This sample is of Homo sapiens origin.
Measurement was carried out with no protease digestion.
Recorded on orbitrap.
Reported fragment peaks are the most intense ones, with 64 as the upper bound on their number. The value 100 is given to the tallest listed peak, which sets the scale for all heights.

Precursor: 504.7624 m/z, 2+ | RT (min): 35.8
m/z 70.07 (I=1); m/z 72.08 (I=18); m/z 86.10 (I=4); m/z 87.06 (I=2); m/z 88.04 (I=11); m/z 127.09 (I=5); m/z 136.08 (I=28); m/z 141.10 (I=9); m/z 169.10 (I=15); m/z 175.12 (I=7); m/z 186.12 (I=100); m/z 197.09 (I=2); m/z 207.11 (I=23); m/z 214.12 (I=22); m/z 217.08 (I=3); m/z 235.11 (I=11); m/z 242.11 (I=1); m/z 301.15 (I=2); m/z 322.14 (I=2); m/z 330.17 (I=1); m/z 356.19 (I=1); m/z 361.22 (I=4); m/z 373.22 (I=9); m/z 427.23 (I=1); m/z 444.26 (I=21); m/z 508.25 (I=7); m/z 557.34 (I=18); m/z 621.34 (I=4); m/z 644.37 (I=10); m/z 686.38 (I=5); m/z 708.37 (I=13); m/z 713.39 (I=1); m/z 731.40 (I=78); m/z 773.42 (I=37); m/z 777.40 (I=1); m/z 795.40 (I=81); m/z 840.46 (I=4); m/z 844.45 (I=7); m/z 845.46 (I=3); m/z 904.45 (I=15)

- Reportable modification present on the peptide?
  Yes, it carries oxidation on M6.

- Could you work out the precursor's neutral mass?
  Take the m/z, subtract 1.00728, multiply what remains by 2, and you get 1007.510 Da.

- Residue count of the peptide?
  Residues: 9.

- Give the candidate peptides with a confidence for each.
  NVSSIM(ox)SVR, 0.99

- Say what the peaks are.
  immonium V (72.08), immonium L/I (86.10), a1 (87.06), y1 (175.12), a2 (186.12), b2-NH3 (197.09), b2 (214.12), b3 (301.15), y3 (361.22), y4-CH4SO (444.26), y4 (508.25), y5-CH4SO (557.34), y5 (621.34), y6-CH4SO (644.37), y6 (708.37), y7-CH4SO (731.40), y7-H2O (777.40), y7 (795.40)

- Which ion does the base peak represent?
  Identity of m/z 186.12: a2 - the first 2 residues (NV), charge 1+, minus CO.